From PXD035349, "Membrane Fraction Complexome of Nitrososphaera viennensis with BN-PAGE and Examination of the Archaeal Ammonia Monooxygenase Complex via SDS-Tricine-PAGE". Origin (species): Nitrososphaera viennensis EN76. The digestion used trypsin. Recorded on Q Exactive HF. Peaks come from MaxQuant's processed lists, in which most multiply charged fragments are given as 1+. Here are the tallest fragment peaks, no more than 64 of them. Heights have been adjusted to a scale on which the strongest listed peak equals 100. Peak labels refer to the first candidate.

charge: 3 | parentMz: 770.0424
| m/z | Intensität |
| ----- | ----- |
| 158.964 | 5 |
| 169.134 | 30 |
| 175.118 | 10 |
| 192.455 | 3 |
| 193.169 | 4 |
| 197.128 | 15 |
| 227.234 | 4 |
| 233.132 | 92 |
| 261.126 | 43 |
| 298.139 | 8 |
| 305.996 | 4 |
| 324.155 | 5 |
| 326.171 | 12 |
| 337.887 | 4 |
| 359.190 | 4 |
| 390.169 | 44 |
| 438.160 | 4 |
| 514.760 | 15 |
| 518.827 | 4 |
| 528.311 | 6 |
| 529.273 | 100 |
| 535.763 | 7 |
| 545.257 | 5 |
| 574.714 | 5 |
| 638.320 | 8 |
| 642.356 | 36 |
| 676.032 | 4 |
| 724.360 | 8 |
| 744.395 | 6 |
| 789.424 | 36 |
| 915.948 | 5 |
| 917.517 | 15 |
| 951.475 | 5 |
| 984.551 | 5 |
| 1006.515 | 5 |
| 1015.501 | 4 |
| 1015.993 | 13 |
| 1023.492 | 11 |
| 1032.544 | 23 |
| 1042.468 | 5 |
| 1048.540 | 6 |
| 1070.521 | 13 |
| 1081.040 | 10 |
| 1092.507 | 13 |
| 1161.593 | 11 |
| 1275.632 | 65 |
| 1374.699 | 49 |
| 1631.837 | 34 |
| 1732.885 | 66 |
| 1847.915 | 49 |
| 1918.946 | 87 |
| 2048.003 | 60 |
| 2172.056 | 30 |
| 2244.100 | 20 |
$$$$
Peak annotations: [(175.118, "y1"), (197.128, "b2-64"), (233.132, "a2"), (261.126, "b2"), (326.171, "b3-64"), (359.190, "int(TGSI)"), (390.169, "b3"), (529.273, "y4"), (638.320, "y10(2+)"), (642.356, "y5"), (744.395, "y12(2+)"), (789.424, "y6"), (915.948, "y16-17(2+)"), (917.517, "y7"), (1015.993, "y18-17(2+)"), (1032.544, "y8"), (1081.040, "y19(2+)"), (1161.593, "y9"), (1275.632, "y10"), (1374.699, "y11"), (1631.837, "y14"), (1732.885, "y15"), (1847.915, "y16"), (1918.946, "y17"), (2048.003, "y18")]
Sequence: M(ox)LEADTGSIVNEDKFLPQER [firm, 99%]
Modifications: oxidation on M1
Theoretical neutral mass: 2307.1053 Da
Mass error: +0.0 ppm
Matched intensity: 79%
From protein: Uncharacterized protein (NVIE_005910, A0A060HGU1)
Protein positions: 454-473
Order not fixed by the main ion series: G7-S8, P17-E19